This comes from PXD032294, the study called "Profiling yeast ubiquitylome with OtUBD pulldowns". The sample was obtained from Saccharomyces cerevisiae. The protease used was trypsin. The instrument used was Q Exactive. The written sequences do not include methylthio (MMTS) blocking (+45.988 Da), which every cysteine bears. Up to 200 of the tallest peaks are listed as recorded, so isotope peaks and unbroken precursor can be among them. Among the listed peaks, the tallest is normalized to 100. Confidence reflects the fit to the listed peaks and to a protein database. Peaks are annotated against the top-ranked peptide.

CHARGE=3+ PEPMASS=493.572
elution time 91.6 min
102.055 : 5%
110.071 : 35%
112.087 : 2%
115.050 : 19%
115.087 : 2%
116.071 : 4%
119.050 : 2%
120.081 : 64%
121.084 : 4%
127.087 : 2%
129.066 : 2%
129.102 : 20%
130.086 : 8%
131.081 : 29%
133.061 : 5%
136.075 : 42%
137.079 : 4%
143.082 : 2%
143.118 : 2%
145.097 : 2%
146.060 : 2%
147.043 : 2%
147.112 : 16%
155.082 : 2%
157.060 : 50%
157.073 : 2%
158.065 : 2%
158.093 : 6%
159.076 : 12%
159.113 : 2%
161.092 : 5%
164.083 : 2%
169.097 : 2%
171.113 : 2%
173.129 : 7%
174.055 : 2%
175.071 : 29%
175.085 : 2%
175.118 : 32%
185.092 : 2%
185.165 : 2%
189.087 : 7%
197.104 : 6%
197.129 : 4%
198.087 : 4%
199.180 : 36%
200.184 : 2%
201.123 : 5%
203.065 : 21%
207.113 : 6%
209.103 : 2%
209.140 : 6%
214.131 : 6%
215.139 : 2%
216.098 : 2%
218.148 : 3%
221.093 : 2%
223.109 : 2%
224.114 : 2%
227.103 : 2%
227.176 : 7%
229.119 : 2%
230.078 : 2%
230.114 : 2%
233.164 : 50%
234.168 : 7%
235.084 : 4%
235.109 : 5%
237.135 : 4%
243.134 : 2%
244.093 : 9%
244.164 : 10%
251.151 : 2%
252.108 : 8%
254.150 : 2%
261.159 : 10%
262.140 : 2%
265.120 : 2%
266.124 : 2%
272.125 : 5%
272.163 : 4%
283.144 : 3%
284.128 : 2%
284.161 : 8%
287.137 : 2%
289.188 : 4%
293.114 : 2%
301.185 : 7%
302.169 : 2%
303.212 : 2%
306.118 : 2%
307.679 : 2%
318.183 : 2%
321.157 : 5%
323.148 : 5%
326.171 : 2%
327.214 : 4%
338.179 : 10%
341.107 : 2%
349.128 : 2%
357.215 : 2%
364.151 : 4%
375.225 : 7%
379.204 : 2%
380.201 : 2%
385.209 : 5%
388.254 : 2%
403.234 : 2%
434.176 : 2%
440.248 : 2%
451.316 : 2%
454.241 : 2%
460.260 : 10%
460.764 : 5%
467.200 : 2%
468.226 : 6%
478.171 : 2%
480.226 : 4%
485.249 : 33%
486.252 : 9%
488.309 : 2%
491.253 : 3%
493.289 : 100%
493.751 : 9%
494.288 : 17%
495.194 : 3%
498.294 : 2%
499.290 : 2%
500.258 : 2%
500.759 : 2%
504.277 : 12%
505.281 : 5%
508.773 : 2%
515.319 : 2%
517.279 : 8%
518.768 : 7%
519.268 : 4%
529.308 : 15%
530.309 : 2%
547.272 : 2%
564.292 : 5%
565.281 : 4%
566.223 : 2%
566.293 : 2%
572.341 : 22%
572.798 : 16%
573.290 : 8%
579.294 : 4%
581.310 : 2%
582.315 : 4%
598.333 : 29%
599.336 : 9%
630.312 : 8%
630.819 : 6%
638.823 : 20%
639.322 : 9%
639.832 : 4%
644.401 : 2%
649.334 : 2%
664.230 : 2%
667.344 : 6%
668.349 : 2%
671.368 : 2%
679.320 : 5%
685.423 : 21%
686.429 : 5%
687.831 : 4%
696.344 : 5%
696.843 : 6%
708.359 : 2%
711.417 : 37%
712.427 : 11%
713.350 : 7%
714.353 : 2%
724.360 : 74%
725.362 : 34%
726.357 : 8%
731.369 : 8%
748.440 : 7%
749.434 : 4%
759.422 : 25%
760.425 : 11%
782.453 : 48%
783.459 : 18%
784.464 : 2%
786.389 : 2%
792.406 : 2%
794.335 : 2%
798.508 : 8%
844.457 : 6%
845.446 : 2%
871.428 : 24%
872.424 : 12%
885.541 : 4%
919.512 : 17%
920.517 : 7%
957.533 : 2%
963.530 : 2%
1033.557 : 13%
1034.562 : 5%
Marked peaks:
110.071	H immonium
112.087	R-17 immonium
120.081	F immonium
121.084	F immonium 13C
136.075	Y immonium
137.079	Y immonium 13C
158.093	y1-17
175.071	a2
175.118	y1
199.180	internal LI-28
200.184	internal LI-28 13C
203.065	b2
209.103	internal HA
216.098	internal N[+0.9840]Q-28
224.114	internal NH-28
227.176	internal LI
233.164	internal IF-28
234.168	internal IF-28 13C
244.093	internal N[+0.9840]Q
252.108	internal NH
261.159	internal IF
321.157	y2-17
338.179	y2
349.128	b6(2+)
460.260	y7(2+)
460.764	y7(2+) 13C
468.226	y3-17
485.249	y3
486.252	y3 13C
495.194	internal N[+0.9840]QNH
508.773	y8-17(2+)
517.279	y8(2+)
572.798	y9-17(2+)
581.310	y9(2+)
598.333	y4
599.336	y4 13C
630.312	y10-17(2+)
630.819	y10-17(2+) 13C
638.823	y10(2+)
639.322	y10(2+) 13C
711.417	y5
712.427	y5 13C
782.453	y6
783.459	y6 13C
784.464	y6 13C2
919.512	y7
920.517	y7 13C
1033.557	y8
1034.562	y8 13C
Leading candidate: SDN[+0.9840]QNHALIFYR, 0.75 / SDNQ[+0.9840]NHALIFYR, 0.20
Precursor neutral mass: 1477.694 Da